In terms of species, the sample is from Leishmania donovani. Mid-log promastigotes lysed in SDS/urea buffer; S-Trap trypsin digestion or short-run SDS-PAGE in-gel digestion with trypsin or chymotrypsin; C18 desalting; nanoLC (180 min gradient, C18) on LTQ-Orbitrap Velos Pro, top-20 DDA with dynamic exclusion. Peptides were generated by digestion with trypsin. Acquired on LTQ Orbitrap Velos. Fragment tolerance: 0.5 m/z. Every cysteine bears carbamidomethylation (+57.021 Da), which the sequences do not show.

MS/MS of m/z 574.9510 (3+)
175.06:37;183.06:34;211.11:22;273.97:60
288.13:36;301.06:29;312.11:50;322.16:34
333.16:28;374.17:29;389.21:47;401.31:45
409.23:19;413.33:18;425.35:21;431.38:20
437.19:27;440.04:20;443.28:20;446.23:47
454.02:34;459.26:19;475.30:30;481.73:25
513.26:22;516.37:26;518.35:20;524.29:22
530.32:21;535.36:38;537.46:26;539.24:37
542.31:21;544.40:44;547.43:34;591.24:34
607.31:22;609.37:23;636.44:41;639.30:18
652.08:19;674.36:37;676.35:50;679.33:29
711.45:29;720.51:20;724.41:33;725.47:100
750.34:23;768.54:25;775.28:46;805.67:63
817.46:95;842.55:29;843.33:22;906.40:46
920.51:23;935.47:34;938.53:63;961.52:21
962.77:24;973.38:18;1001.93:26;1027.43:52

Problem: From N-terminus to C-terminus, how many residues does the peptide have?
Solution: Residue count: 14.

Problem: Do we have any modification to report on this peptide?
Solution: No, nothing to report.

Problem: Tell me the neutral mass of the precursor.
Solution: 1721.831 Da, from (m/z − 1.00728) × 3.

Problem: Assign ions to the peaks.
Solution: {"y1": 175.06, "y2": 288.13, "y3": 401.31, "y4": 516.37, "y5": 679.33, "y6": 842.55, "y8": 1027.43, "y10²⁺": 639.30, "y12²⁺": 725.47, "y13²⁺": 805.67, "y13³⁺": 537.46, "b2": 273.97, "b4": 446.23, "b13²⁺": 775.28}

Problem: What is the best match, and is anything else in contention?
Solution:
1. ICGDIHGQYYDLIR (firm)

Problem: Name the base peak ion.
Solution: m/z 725.47: y12²⁺, the last 12 residues (GDIHGQYYDLIR), charge 2+.